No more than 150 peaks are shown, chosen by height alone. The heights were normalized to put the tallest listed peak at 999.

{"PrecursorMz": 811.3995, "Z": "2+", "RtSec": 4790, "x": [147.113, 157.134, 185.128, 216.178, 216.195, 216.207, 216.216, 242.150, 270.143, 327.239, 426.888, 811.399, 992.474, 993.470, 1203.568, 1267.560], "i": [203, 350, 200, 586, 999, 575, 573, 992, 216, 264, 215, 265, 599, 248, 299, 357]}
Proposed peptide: AIGLGAM[Oxidation]GEAQM[Oxidation]LAEK
Conf.: high
Other contenders: none found
Modified residues: oxidation on M7 and oxidation on M12
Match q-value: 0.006
Source protein: Ribonucleoside-diphosphate reductase (NAMH_0403, B9L868)
Neutral mass: 1620.784 Da
Peaks accounted for: 147.11 y1, 992.47 y9, 1267.56 y12, 185.13 b2, 242.15 b3, 1203.57 y12-CH4SO, 157.13 a2, 811.40 precursor++, 993.47 y9 isotope

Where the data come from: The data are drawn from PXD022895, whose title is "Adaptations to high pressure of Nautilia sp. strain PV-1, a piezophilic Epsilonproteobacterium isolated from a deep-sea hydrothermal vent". The sample derives from Nautilia sp. PV-1. Cells lysed in Laemmli buffer with sonication and urea, SDS-PAGE gel bands trypsin-digested, peptides desalted on a precolumn and separated on a 75 µm nano column; label-free spectral counting on Q Exactive HF with nanoelectrospray. Experimental condition: strain: PV-1; material: cells; genome: NZ_CP026530. The peptides result from digestion with trypsin. Note that the instrument was Q Exactive HF.